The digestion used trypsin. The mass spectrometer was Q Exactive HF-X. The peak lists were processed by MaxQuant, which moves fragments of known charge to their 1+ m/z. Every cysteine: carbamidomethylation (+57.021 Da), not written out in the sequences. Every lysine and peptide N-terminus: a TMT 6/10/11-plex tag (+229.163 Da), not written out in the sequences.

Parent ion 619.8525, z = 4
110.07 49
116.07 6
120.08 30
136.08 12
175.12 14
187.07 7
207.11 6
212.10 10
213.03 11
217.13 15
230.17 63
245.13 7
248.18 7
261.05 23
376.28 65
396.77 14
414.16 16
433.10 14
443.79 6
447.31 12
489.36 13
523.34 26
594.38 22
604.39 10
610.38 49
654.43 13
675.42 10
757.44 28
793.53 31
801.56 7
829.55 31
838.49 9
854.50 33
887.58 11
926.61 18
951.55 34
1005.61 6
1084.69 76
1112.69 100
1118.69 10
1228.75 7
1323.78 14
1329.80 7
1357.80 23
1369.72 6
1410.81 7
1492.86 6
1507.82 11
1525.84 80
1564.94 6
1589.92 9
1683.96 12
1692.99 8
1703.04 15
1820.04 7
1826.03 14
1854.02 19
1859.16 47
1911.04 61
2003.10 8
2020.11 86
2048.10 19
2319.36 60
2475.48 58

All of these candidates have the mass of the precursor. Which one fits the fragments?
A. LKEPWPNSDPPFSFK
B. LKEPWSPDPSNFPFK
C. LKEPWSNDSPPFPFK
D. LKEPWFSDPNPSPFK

Answer: A, LKEPWPNSDPPFSFK. Compare the matched b and y ions: 12 for A, 5 for B, 5 for C and 5 for D.

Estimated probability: 0.99
Explained peaks:
| m/z | ion |
|---|---|
| 1112.69 | b5 |
| 1525.84 | b9 |
| 1084.69 | a5 |
| 376.28 | y1 |
| 230.17 | whole tag |
| 610.38 | y3 |
| 951.55 | y6 |
| 854.50 | y5 |
| 829.55 | b3 |
| 120.08 | F immonium |
| 757.44 | y4 |
| 523.34 | y2 |
| 926.61 | b4 |
| 414.16 | int PNSD |
| 1323.78 | b7 |
| 1507.82 | b9-H2O |
| 801.56 | a3 |
| 1410.81 | b8 |